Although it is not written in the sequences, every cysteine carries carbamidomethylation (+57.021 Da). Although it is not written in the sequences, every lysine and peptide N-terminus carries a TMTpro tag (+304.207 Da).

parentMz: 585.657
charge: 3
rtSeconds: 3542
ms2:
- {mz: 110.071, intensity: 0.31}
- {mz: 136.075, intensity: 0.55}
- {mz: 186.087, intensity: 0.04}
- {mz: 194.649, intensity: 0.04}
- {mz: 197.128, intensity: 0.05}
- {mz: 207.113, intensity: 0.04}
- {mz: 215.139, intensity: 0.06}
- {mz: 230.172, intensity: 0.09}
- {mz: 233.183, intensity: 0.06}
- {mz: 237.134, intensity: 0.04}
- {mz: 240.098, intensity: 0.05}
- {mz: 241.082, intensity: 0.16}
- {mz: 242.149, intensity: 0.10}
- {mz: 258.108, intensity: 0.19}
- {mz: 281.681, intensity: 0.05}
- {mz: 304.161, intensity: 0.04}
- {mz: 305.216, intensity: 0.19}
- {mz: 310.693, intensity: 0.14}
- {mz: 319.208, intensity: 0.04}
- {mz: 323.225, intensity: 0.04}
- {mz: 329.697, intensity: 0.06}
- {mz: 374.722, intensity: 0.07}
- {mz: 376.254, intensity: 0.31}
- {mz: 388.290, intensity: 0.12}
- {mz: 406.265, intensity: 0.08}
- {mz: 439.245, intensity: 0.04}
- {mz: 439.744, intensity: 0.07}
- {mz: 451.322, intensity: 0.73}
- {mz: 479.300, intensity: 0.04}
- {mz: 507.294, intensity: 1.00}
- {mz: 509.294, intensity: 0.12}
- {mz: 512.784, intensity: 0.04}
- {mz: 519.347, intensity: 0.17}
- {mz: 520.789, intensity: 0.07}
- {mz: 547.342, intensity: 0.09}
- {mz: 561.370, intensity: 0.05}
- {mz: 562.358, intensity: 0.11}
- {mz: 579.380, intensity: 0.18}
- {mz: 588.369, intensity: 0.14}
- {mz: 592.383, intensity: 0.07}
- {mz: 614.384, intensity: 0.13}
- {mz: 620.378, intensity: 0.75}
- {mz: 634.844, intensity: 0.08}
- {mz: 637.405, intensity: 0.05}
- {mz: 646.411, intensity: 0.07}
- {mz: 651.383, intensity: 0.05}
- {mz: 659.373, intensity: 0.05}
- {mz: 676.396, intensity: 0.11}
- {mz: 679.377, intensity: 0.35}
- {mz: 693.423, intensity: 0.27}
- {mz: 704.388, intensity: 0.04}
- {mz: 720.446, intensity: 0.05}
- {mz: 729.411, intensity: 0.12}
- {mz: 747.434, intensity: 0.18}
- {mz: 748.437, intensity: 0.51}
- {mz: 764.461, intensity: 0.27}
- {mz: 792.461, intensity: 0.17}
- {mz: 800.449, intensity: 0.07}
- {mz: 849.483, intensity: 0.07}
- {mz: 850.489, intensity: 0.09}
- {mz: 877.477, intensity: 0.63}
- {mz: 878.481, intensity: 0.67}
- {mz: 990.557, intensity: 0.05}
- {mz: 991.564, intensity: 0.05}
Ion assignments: {"451.322": "y1", "614.384": "y2", "729.411": "y3", "800.449": "y4", "406.265": "b1", "519.347": "b2", "679.377": "b3", "792.461": "b4", "651.383": "a3", "764.461": "a4", "136.075": "imm. Y", "305.216": "intact tag"}
Ranking:
1. TLCIYADYK, probability 99%
Mods: only the fixed ones
Molecular formula: C68[13C]14H129N13[15N]4O22S
Intensity explained: 27%
Bond coverage: 8 of 8
Protein: Anaphase-promoting complex subunit 10 (ANAPC10, Q9UM13)
Species: Homo sapiens

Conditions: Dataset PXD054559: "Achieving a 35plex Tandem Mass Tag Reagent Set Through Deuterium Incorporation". The sample is from Homo sapiens. Experimental condition: material: cells. Digestion was done with trypsin. How were the ions fragmented? By HCD.